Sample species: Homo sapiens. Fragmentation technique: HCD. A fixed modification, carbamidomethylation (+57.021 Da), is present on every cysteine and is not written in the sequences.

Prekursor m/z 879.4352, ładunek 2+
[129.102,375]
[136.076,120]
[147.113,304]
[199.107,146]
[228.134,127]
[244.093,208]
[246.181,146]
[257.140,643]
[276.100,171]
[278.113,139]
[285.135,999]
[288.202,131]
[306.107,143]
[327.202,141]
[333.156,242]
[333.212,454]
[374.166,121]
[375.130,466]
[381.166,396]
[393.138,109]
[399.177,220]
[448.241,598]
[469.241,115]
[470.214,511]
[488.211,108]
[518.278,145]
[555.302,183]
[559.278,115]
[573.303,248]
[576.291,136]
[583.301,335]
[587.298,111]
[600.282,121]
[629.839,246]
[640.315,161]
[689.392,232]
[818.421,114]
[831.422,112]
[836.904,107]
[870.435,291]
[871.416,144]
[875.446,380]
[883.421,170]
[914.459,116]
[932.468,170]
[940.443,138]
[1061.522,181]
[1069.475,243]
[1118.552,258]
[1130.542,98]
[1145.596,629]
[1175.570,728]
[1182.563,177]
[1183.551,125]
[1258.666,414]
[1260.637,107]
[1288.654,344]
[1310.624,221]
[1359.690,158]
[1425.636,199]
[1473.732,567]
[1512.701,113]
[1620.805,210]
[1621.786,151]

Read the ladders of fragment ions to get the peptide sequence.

The precursor appears at m/z 879.4352 with charge 2+; its neutral mass is 1756.856 Da.

We read the y series from the C-terminus, starting from water plus a proton (19.018):
y1 147.113: +128.095 = K
y2 246.181: +99.068 = V
y3 333.212: +87.031 = S
y4 448.241: +115.029 = a mass that would fit D
y5 576.291: +128.050 = Q
y6 689.392: +113.101 = L/I
y7 818.421: +129.029 = E
y8 875.446: +57.025 = G
y9 1061.522: +186.076 = W
y10 1118.552: +57.030 = G
y11 1175.570: +57.018 = G
y12 1288.654: +113.084 = L/I
y13 1359.690: +71.036 = A
y14 1473.732: +114.042 = N
y15 1620.805: +147.073 = F
Gap from the last y ion to MH+: 137.06 = H

b-ion series, N-terminus onward, starting at 1.007 (a proton):
b2 285.135: +284.128 = a mass that would fit F + H
b3 399.177: +114.042 = N
b4 470.214: +71.037 = A
b5 583.301: +113.087 = L/I
b6 640.315: +57.014 = G
b8 883.421: +243.106 = a mass that would fit D + K, or G + W
b9 940.443: +57.022 = G
b10 1069.475: +129.032 = E
b11 1182.563: +113.088 = L/I
b12 1310.624: +128.061 = Q
b13 1425.636: +115.012 = a mass that would fit D
Gap between the last b ion and the whole peptide (MH+, less water): 314.22 = an open gap

The steps fix HFNALGGWGELQ{115.012}SVK, where a mass stands for residues that they leave open. Leu and Ile weigh the same, so both are written L.

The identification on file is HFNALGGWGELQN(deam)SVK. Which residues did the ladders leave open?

The gap of 115.012 is N(deam), calculated 115.027.
Whole peptide: calculated 1756.853 Da, measured 1756.856.

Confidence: almost certain, 99%
Interpreted peaks:
147.113 y1
246.181 y2
333.212 y3
448.241 y4
576.291 y5
689.392 y6
818.421 y7
875.446 y8
1061.522 y9
1118.552 y10
1175.570 y11
1288.654 y12
1359.690 y13
1473.732 y14
1620.805 y15
285.135 b2
399.177 b3
470.214 b4
583.301 b5
640.315 b6
883.421 b8
940.443 b9
1069.475 b10
1182.563 b11
1310.624 b12
1425.636 b13
1512.701 b14
129.102 y1-H2O
559.278 y5-NH3
381.166 b3-H2O
257.140 a2
555.302 a5
870.435 precursor-H2O^2
228.134 int(LGG)
244.093 int(QN(deam))
333.156 int(FNA)